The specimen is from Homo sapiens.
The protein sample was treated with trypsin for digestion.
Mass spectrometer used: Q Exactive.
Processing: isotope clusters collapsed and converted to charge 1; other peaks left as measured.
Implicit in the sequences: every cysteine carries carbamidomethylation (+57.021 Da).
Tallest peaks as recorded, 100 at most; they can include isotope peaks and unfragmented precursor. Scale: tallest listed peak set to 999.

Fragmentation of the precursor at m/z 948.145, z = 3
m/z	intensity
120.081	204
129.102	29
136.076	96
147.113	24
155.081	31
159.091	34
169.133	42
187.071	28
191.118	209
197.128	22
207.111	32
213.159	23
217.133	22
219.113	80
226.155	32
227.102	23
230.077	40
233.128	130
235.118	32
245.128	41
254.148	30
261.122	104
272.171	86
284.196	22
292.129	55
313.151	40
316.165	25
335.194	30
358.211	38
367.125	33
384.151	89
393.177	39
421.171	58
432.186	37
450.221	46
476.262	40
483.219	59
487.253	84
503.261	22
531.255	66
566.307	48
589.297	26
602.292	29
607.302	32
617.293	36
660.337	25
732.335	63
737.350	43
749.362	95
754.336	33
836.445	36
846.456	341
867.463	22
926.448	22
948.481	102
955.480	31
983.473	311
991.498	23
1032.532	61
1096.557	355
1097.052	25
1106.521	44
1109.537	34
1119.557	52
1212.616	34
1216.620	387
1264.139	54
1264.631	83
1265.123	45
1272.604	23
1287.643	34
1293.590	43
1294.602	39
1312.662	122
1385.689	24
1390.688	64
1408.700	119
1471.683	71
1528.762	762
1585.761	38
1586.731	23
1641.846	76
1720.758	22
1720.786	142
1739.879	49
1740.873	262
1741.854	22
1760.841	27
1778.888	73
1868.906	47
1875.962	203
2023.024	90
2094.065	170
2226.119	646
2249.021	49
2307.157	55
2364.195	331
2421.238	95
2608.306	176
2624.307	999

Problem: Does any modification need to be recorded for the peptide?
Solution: No, nothing to report.

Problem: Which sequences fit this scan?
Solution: AFPYGNVAFPHLPGSAPSWPSLVDTSK
Match confidence: very high
Other candidates: none

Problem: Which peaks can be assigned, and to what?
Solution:
F immonium: 120.08
y1-H2O: 129.10
Y immonium: 136.08
y1: 147.11
internal PG: 155.08
W immonium: 159.09
a2: 191.12
internal LV: 213.16
internal FP-CO: 217.13
b2: 219.11
internal PY-CO: 233.13
internal PH: 235.12
internal FP: 245.13
internal PY: 261.12
internal PGSA: 313.15
b3: 316.17
y3: 335.19
internal PYGN: 432.19
y4: 450.22
internal PYGNV: 531.26
internal PYGNVA: 602.29
b7-NH3: 732.34
b7: 749.36
y8: 846.46
y9: 1032.53
y10: 1119.56
y11: 1216.62
y24(2+): 1264.14
y24(2+) M+1: 1264.63
y24(2+) M+2: 1265.12
y12: 1287.64
y25(2+): 1312.66
y15: 1528.76
y16: 1641.85
y17: 1778.89
y18: 1875.96
y19: 2023.02
y20: 2094.07
y22: 2307.16
y23: 2364.20
y25: 2624.31

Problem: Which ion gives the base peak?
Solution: Peak m/z 2624.307 -> y25: the last 25 residues (PYGNVAFPHLPGSAPSWPSLVDTSK), charge 1+.

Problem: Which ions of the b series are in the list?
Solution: b2, b3 and b7.

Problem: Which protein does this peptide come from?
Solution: Pre-mRNA 3'-end-processing factor FIP1 (FIP1L1, Q6UN15), residues 423 to 449.